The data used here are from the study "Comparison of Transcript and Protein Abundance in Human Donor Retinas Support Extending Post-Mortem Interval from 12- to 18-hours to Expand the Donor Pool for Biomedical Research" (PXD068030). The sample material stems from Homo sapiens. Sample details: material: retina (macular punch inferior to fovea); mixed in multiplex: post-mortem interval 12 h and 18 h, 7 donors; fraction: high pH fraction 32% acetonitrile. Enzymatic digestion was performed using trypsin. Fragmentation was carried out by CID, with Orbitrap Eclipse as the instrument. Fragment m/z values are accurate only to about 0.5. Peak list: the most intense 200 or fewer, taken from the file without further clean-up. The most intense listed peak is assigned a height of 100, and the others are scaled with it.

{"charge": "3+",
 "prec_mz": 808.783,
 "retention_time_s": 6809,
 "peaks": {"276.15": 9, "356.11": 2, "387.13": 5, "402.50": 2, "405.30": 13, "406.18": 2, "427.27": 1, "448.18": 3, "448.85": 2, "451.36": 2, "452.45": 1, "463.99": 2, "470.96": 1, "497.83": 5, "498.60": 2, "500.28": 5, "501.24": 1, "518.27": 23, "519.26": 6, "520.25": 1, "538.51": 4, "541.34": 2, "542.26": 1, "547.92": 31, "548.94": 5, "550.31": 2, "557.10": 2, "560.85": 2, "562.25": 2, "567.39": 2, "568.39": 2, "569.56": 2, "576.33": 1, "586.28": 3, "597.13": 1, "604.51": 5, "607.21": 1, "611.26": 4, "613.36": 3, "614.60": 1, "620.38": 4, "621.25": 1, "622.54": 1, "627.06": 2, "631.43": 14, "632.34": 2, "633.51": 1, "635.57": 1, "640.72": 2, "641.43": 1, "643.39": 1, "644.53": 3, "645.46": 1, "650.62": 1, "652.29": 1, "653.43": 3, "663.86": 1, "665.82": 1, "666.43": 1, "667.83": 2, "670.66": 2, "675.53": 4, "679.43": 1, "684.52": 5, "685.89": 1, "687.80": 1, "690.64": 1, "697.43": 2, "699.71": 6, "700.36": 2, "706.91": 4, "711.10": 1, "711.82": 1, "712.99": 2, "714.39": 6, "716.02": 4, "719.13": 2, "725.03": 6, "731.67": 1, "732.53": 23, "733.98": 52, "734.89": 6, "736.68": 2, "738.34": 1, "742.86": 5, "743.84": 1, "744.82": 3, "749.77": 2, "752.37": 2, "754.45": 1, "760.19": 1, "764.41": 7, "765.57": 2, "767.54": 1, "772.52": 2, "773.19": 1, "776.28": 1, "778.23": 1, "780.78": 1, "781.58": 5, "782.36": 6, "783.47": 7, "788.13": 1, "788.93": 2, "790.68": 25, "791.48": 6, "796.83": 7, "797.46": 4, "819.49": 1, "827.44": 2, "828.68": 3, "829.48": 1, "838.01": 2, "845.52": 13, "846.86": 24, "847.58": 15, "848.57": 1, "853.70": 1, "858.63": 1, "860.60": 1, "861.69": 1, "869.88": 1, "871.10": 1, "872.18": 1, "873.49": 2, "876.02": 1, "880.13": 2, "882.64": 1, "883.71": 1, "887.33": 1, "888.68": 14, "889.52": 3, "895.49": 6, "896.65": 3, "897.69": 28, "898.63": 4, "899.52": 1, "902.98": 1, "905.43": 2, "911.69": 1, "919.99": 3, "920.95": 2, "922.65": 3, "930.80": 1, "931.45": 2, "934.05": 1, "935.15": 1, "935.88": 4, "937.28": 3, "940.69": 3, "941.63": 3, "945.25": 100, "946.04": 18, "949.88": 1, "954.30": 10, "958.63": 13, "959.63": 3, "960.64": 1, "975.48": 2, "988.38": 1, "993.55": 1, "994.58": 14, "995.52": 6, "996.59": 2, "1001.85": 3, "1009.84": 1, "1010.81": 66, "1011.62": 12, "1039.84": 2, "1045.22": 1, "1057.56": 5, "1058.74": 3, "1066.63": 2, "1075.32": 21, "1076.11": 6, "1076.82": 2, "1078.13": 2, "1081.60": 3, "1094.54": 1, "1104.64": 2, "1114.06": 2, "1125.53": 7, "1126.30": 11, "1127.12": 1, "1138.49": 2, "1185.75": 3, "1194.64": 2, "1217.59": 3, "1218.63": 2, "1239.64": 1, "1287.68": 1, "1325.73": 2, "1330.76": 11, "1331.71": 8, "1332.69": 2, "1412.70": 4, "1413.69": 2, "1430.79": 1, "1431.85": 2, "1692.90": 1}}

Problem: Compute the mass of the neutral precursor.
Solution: With 1.00728 as the proton mass, (m/z − 1.00728) × 3 = 2423.327 Da.

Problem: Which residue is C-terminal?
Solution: Arginine, written R.

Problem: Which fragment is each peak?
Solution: 276.15 (y2) | 405.30 (y3) | 500.28 (y4-H2O) | 501.24 (y4-H2O isotope) | 518.27 (y4) | 519.26 (y4 isotope) | 613.36 (y5-H2O) | 620.38 (b9++) | 631.43 (y5) | 632.34 (y5 isotope) | 684.52 (b10++) | 716.02 (y13++) | 732.53 (y6) | 733.98 (b11++) | 764.41 (b4-H2O) | 765.57 (b4-H2O isotope) | 782.36 (b4) | 790.68 (b12++) | 845.52 (y7) | 846.86 (b13++) | 888.68 (b14-H2O++) | 895.49 (b5) | 896.65 (b5 isotope) | 897.69 (b14++) | 940.69 (y8-H2O) | 945.25 (b15-H2O++) | 954.30 (b15++) | 958.63 (y8) | 959.63 (y8 isotope) | 994.58 (b6) | 995.52 (b6 isotope) | 1010.81 (b16++) | 1075.32 (b17++) | 1081.60 (b7) | 1185.75 (y10)

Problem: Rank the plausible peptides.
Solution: [+304.2071]-TESC[+57.0215]LVSGTQVLLTLLETR
Est. probability: 0.99

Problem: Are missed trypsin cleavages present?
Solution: Zero.

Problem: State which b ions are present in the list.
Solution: b4, b5, b6, b7, b9, b10, b11, b12, b13, b14, b15, b16 and b17.